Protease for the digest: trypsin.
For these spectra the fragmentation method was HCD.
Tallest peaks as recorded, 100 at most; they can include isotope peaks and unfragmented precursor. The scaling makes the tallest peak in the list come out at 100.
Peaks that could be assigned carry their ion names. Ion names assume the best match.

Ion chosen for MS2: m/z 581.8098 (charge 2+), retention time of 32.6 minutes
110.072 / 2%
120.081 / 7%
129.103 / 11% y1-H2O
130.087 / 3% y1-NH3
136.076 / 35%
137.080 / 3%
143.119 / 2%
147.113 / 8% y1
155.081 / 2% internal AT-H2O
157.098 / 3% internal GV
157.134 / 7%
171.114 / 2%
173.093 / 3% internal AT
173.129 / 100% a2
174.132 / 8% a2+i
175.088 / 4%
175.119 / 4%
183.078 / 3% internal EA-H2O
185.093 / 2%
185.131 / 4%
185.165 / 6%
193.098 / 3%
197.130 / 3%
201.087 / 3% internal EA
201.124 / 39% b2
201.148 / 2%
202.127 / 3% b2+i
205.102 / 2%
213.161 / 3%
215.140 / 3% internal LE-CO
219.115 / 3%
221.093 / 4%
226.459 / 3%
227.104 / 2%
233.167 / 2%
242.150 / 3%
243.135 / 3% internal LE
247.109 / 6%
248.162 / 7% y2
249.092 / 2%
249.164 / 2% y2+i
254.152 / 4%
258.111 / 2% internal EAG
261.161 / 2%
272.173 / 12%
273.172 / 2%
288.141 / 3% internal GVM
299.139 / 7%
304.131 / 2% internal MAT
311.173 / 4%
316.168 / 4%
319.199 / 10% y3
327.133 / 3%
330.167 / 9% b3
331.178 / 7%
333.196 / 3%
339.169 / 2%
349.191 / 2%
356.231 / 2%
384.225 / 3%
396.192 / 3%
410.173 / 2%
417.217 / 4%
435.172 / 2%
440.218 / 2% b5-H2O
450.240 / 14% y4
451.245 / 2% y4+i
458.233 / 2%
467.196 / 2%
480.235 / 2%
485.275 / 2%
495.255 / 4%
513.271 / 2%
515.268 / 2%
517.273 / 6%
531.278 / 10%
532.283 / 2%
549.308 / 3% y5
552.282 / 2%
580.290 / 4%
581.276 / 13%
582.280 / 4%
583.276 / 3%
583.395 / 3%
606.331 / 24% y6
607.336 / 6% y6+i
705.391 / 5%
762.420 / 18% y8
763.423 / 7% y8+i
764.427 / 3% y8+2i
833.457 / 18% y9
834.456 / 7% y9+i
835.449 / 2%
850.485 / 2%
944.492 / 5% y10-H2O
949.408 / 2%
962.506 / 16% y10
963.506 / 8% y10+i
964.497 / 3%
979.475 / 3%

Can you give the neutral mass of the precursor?
Applying (m/z − 1.00728) × 2 yields 1161.605 Da.

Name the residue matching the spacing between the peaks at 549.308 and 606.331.
Subtraction gives 57.023, which matches the residue mass of glycine (G) (57.021).

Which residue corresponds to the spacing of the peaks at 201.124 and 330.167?
Observed difference: 129.043. Matching residue: glutamate (E). Residue mass: 129.043.

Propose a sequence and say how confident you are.
1. SLEAGVGVMATK	firm, 99%

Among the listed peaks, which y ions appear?
y1, y2, y3, y4, y5, y6, y8, y9 and y10.

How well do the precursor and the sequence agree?
The deviation from the calculated m/z of 581.8105 is -1.1 ppm.